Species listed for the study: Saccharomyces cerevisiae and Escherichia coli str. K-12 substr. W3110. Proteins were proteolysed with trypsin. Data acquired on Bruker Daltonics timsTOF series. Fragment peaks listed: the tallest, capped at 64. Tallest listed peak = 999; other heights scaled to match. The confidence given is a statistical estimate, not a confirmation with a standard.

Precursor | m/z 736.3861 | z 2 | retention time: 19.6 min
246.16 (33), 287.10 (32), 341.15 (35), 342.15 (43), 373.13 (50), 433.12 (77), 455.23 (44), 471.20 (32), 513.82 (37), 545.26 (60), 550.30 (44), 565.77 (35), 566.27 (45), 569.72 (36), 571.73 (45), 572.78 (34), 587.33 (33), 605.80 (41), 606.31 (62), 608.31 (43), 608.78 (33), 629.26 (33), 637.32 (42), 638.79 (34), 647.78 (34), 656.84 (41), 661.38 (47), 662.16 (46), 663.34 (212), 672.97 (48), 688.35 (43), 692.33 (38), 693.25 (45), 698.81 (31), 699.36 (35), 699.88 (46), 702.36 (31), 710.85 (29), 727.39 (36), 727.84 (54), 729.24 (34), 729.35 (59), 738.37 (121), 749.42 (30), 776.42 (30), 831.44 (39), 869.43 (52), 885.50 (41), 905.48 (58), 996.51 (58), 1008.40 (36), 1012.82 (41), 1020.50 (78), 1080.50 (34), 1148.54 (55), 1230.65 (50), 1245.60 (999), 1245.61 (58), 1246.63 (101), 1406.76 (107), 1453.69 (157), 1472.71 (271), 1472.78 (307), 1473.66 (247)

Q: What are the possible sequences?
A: IIPQDELGSSEKR - 0.99

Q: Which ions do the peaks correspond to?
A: 1245.60: y11 | 663.34: y6 | 1020.50: y9 | 606.31: y5 | 905.48: y8 | 1148.54: y10 | 373.13: internal-QDE | 566.27: y10-17^2 | 550.30: b5-17 | 727.39: parent-18^2 | 341.15: internal-PQD | 565.77: y10-18^2 | 776.42: y7

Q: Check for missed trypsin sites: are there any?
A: The missed-cleavage count is 1, with no cut after K12.